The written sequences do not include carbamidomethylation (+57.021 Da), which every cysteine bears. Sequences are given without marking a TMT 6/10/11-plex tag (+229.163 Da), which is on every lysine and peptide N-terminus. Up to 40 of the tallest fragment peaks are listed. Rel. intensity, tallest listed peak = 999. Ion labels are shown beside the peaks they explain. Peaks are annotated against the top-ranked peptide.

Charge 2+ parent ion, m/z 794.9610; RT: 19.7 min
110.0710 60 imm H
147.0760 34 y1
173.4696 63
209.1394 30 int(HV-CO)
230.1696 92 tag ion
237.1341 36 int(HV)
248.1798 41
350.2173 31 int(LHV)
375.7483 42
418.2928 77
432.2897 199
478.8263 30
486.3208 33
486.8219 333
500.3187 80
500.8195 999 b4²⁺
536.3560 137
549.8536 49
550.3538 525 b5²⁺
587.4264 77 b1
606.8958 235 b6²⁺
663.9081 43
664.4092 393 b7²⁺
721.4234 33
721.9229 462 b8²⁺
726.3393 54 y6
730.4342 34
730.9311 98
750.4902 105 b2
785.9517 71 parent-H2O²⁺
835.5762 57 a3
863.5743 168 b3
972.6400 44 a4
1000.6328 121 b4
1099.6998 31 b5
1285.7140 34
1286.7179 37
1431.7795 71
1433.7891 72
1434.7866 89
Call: KYLHVLDDQ 99%
Modifications: only the fixed ones | Formula: C67[13C]8H119N15[15N]2O20 | Monoisotopic mass: 1587.9026 Da | Intensity explained: 69% | Bond coverage: 8 of 8 | Organism: Chaetomium thermophilum | Order not shown by the fragments: none

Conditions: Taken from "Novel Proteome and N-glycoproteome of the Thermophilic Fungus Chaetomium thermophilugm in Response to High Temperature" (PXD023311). The specimen is from Thermochaetoides thermophila. Recorded for this sample: strain: CGMCC 3.17990; material: mycelium; medium: CCM medium; time: 3 days growth; temperature: 30, 50 and 55 °C mixed in one TMT set; fraction: 3. The proteins were cleaved with trypsin. Note that the data were acquired on Q Exactive Plus with HCD fragmentation.